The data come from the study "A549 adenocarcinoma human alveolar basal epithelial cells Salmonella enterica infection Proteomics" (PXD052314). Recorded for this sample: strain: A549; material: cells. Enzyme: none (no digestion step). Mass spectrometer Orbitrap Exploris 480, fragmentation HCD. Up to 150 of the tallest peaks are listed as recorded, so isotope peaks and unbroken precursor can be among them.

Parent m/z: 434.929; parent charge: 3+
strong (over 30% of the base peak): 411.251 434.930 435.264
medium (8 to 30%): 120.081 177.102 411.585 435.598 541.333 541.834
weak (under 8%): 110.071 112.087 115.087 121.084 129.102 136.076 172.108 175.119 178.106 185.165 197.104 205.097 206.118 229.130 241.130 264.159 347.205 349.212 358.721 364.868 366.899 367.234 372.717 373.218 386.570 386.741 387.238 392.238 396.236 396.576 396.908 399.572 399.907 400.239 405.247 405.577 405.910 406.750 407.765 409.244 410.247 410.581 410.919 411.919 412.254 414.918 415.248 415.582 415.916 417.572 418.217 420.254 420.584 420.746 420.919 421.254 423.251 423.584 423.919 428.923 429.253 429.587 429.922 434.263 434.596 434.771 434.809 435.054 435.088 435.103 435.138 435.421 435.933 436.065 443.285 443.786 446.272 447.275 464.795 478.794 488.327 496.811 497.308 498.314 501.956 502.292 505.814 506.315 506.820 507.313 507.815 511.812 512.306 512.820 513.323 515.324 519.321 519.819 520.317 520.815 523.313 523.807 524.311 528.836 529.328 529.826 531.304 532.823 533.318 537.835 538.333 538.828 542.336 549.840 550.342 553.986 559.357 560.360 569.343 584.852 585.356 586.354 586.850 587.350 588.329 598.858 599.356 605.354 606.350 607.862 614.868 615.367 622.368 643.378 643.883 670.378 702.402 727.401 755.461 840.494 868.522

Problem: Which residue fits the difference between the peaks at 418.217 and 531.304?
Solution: With a residue mass of 113.084, leucine or isoleucine (L/I) matches the gap of 113.087.

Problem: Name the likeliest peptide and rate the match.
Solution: GFGRIGRLVTRA
Assignment confidence: 99%

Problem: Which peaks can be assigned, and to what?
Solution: immonium R-NH3 = 112.087, immonium F = 120.081, immonium F M+1 = 121.084, a2 = 177.102, a2 M+1 = 178.106, b2 = 205.097, y2-NH3 = 229.130, y3 = 347.205, y10 3+ = 366.899, y10 3+ M+1 = 367.234, b7 2+ = 372.717, b7 2+ M+1 = 373.218, y7 2+ = 386.741, y7 2+ M+1 = 387.238, b4 = 418.217, b8-H2O 2+ = 420.254, b8-NH3 2+ = 420.746, parent-H2O 3+ = 428.923, b8 2+ = 429.253, parent 3+ = 434.930, y8 2+ = 443.285, y8 2+ M+1 = 443.786, y4 = 446.272, y4 M+1 = 447.275, b9 2+ = 478.794, y9-NH3 2+ = 512.820, y9-NH3 2+ M+1 = 513.323, b10-H2O 2+ = 520.317, b10-H2O 2+ M+1 = 520.815, b5 = 531.304, y10-NH3 2+ = 541.333, y10-NH3 2+ M+1 = 541.834, y10-NH3 2+ M+2 = 542.336, y10 2+ = 549.840, y10 2+ M+1 = 550.342, y5 = 559.357, y5 M+1 = 560.360, b6 = 588.329, b11-NH3 2+ = 598.858, b11-NH3 2+ M+1 = 599.356, y11-NH3 2+ = 614.868, y11-NH3 2+ M+1 = 615.367, b7-NH3 = 727.401, y7-NH3 = 755.461, b8-NH3 = 840.494